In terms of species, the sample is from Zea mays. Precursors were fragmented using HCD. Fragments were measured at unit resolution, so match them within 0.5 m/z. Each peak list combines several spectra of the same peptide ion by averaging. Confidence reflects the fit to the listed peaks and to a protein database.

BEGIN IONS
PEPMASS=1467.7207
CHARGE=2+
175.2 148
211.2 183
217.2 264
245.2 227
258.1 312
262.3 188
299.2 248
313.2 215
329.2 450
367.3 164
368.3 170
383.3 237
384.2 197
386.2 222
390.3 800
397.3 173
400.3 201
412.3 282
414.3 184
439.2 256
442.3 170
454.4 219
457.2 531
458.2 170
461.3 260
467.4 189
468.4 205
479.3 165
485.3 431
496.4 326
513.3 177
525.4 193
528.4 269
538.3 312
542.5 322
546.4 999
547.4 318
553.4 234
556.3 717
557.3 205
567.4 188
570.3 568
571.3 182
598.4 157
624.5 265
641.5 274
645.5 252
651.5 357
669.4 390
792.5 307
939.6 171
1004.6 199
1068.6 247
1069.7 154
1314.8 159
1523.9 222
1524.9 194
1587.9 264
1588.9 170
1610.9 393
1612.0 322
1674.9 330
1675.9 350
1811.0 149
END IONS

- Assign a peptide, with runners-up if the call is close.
  AIAGEAGVPFFSISGSEFVEM[+15.9949]FVGVGASR
How sure: secure, 99%

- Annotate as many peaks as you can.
  175.2 y1, 262.3 y2, 390.3 y4, 546.4 y6, 645.5 y7, 792.5 y8, 939.6 y9, 1068.6 y10, 1314.8 y12, 1587.9 y15, 1674.9 y16, 313.2 b4, 442.3 b5, 513.3 b6, 570.3 b7, 669.4 b8, 245.2 y2-NH3, 528.4 y6-H2O, 553.4 b7-NH3, 651.5 b8-H2O, 414.3 a5, 485.3 a6, 641.5 a8, 547.4 y6 M+1, 571.3 b7 M+1, 1069.7 y10 M+1, 1588.9 y15 M+1, 1675.9 y16 M+1

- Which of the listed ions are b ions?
  b4, b5, b6, b7 and b8.

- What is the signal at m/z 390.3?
  The signal at m/z 390.3 is annotated y4: the last 4 residues (GASR), charge 1+.